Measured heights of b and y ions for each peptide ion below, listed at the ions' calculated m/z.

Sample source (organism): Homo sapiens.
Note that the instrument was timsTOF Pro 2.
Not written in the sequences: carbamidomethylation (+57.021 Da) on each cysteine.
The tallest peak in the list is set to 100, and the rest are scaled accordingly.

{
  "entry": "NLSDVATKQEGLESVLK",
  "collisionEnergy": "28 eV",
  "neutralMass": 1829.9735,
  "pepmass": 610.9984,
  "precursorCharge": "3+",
  "msms": [[228.134, 27, "b2"], [315.166, 16, "b3"], [415.224, 27, "b8²⁺"], [430.193, 14, "b4"], [446.297, 39, "y4"], [479.254, 44, "b9²⁺"], [529.262, 24, "b5"], [565.824, 32, "y10²⁺"], [575.340, 20, "y5"], [600.299, 32, "b6"], [616.348, 42, "y11²⁺"], [651.867, 44, "y12²⁺"], [688.424, 16, "y6"], [701.401, 35, "y13²⁺"], [745.445, 31, "y7"], [758.914, 34, "y14²⁺"], [786.399, 16, "b15²⁺"], [802.430, 100, "y15²⁺"], [829.441, 28, "b8"], [858.973, 27, "y16²⁺"], [874.488, 15, "y8"], [957.500, 21, "b9"], [1002.547, 10, "y9"], [1143.564, 17, "b11"]]
}

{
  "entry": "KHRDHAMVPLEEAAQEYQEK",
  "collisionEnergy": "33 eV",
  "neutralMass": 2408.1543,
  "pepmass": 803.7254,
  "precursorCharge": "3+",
  "msms": [[276.155, 23, "y2"], [337.678, 24, "b5²⁺"], [373.196, 20, "b6²⁺"], [404.214, 16, "y3"], [422.262, 8, "b3"], [438.716, 19, "b7²⁺"], [483.730, 17, "y8²⁺"], [488.251, 59, "b8²⁺"], [536.777, 33, "b9²⁺"], [537.289, 8, "b4"], [567.277, 12, "y4"], [593.319, 24, "b10²⁺"], [612.773, 19, "y10²⁺"], [657.840, 37, "b11²⁺"], [674.348, 9, "b5"], [696.320, 14, "y5"], [717.841, 100, "y12²⁺"], [722.362, 14, "b12²⁺"], [745.385, 5, "b6"], [757.880, 16, "b13²⁺"], [767.375, 26, "y13²⁺"], [793.399, 12, "b14²⁺"], [824.378, 25, "y6"], [857.428, 16, "b15²⁺"], [868.414, 4, "y15²⁺"], [876.426, 6, "b7"], [895.416, 5, "y7"], [921.949, 17, "b16²⁺"], [936.943, 13, "y16²⁺"], [966.453, 19, "y8"], [975.494, 54, "b8"], [1003.481, 17, "b17²⁺"], [1067.510, 10, "b18²⁺"], [1072.507, 21, "y18²⁺"], [1095.495, 11, "y9"], [1141.037, 14, "y19²⁺"], [1185.631, 6, "b10"], [1224.538, 11, "y10"], [1314.674, 2, "b11"], [1337.622, 14, "y11"], [1434.675, 19, "y12"], [1533.743, 10, "y13"]]
}

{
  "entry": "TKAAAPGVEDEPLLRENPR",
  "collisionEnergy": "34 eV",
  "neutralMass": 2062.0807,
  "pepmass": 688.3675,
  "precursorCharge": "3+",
  "msms": [[230.150, 44, "b2"], [301.187, 42, "b3"], [372.224, 34, "b4"], [443.261, 79, "b5"], [497.793, 59, "y8²⁺"], [535.262, 63, "b11²⁺"], [562.315, 96, "y9²⁺"], [619.828, 41, "y10²⁺"], [684.349, 26, "y11²⁺"], [733.884, 47, "y12²⁺"], [762.394, 34, "y13²⁺"], [810.921, 100, "y14²⁺"], [839.444, 14, "b16²⁺"], [846.439, 23, "y15²⁺"], [881.958, 80, "y16²⁺"], [917.476, 42, "y17²⁺"], [940.473, 14, "b10"], [994.579, 20, "y8"]]
}